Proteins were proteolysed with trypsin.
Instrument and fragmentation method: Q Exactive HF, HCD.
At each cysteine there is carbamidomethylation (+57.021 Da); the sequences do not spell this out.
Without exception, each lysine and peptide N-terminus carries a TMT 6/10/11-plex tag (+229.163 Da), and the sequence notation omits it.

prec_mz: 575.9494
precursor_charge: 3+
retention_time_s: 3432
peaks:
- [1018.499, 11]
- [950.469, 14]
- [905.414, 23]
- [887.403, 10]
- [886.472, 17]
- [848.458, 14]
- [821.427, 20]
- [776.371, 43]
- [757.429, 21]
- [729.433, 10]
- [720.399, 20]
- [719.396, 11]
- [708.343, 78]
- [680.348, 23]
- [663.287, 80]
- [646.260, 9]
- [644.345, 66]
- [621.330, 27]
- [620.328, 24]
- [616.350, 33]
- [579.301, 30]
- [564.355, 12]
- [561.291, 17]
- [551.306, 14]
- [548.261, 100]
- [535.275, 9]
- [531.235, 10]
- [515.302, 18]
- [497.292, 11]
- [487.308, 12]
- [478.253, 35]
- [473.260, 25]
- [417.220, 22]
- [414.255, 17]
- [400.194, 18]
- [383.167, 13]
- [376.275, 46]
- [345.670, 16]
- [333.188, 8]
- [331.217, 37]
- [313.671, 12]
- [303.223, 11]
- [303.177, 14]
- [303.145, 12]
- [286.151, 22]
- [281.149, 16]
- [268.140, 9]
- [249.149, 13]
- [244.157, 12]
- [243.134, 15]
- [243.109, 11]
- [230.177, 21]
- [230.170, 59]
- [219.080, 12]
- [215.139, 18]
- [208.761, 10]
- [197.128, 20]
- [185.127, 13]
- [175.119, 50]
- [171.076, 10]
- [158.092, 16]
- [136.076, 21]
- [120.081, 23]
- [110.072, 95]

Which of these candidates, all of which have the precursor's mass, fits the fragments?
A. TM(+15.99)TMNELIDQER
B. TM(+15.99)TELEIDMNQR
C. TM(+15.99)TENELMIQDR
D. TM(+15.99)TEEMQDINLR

Candidate B. Number of matched b and y ions: 4 for A, 14 for B, 6 for C and 6 for D.

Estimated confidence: confident
Peak assignments:
175.119 y1+
303.177 y2+
417.220 y3+
548.261 y4+
663.287 y5+
776.371 y6+
905.414 y7+
1018.499 y8+
331.217 b1+
478.253 b2+
579.301 b3+
708.343 b4+
821.427 b5+
950.469 b6+
158.092 y1-NH3+
286.151 y2-NH3+
400.194 y3-NH3+
531.235 y4-NH3+
646.260 y5-NH3+
887.403 y7-H2O+
414.255 b2-CH4SO+
515.302 b3-CH4SO+
561.291 b3-H2O+
644.345 b4-CH4SO+
757.429 b5-CH4SO+
886.472 b6-CH4SO+
303.223 a1+
551.306 a3+
680.348 a4+
215.139 EL-CO internal
243.109 NQ internal
243.134 EL internal
230.170 tag ion